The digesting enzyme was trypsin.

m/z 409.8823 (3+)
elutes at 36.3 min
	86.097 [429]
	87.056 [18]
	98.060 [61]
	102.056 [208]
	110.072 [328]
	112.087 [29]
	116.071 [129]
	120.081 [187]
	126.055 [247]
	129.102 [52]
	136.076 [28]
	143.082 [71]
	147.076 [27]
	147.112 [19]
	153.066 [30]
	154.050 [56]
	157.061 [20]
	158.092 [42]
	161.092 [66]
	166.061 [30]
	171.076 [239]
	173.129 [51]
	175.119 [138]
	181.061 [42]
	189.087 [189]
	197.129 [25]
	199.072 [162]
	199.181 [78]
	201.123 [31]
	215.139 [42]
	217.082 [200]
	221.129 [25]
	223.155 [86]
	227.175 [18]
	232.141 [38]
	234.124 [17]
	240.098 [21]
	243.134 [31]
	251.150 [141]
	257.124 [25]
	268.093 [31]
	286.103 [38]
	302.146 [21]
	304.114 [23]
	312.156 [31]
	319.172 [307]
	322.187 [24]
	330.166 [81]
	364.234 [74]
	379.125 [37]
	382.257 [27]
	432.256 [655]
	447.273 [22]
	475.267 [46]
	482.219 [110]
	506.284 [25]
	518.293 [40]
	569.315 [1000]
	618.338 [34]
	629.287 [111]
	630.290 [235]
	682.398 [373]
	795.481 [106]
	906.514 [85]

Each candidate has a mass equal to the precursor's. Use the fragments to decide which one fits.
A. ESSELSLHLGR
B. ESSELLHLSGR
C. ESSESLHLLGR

B
The b and y ions that match come to 7 for A, 10 for B and 6 for C.

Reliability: high
Peak labels: y1 (175.119), y2 (232.141), y3 (319.172), y4 (432.256), y5 (569.315), y6 (682.398), y7 (795.481), y9²⁺ (506.284), b2 (217.082), b3 (304.114), y1-NH3 (158.092), y3-NH3 (302.146), y8-H2O (906.514), b2-H2O (199.072), b3-H2O (286.103), a1 (102.056), a2 (189.087), internal LS-CO (173.129), internal LL-CO (199.181), internal LS (201.123), internal EL-CO (215.139), internal LH-CO (223.155), internal LL (227.175), internal EL (243.134), internal LH (251.150), internal SEL-H2O (312.156), internal SEL (330.166), internal LLH (364.234), imm. L/I (86.097), imm. H (110.072), imm. R-NH3 (112.087)